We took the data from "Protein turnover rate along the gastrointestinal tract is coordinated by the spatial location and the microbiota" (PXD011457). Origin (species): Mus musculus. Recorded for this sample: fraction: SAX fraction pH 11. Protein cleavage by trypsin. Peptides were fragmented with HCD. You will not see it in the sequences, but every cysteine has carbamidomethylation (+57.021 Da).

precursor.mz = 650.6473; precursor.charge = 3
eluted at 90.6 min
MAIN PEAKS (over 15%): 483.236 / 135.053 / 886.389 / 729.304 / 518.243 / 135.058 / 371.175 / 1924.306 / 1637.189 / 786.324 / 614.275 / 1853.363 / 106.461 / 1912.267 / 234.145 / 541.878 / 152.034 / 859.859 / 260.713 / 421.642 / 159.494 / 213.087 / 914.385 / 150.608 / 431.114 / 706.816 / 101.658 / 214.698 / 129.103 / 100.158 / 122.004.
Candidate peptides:
* RYYMDGQTPCLFIASK, 90%
Molecular formula: C87H132N22O25S2
Error: +1.3 ppm
Share of listed intensity explained: 40%
Bonds covered: 6 of 15
Measured neutral mass: 1948.920 Da
Fragment assignments: 483.236 = b3, 886.389 = a7, 729.304 = b5, 518.243 = int PCLF, 371.175 = int PCL, 786.324 = b6, 614.275 = b4, 234.145 = y2, 914.385 = b7, 129.103 = y1-H2O